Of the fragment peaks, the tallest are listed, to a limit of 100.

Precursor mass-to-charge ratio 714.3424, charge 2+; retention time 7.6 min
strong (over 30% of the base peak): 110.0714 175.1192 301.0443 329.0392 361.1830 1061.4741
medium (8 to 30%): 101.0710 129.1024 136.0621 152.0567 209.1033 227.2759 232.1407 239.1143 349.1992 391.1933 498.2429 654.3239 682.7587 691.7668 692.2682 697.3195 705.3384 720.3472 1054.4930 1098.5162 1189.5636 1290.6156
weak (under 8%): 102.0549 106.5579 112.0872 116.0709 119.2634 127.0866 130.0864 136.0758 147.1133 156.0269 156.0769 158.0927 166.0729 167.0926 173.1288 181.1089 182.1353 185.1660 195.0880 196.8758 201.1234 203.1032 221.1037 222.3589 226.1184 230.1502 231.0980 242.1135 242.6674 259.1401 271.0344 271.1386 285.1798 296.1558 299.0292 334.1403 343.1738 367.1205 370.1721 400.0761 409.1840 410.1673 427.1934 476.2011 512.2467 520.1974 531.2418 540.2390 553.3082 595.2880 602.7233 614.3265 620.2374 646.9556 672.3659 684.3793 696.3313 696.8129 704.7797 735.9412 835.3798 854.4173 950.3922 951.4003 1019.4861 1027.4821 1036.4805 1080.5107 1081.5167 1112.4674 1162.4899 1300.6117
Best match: HTKPEDLTDSER (99%)
Modified residues: none
Calculated monoisotopic mass: 1426.6688 Da
Matched intensity: 31%
Backbone bonds with an ion: 7 of 11
Termini: one end was not made by the enzyme
Residues whose order the peaks leave open: P4-E5, L7-D9, S10-E11
Annotated peaks: {"175.1192": "y1", "391.1933": "y3", "720.3472": "y6", "835.3798": "y7", "1061.4741": "y9", "531.2418": "y9(2+)", "1189.5636": "y10", "595.2880": "y10(2+)", "1290.6156": "y11", "239.1143": "b2", "158.0927": "y1-NH3", "409.1840": "y7-H2O(2+)", "221.1037": "b2-H2O", "349.1992": "b3-H2O", "1019.4861": "b9-H2O", "705.3384": "precursor-H2O(2+)", "102.0549": "immonium E", "110.0714": "immonium H", "112.0872": "immonium R-NH3"}

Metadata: Protease for the digest: trypsin. These are HCD spectra.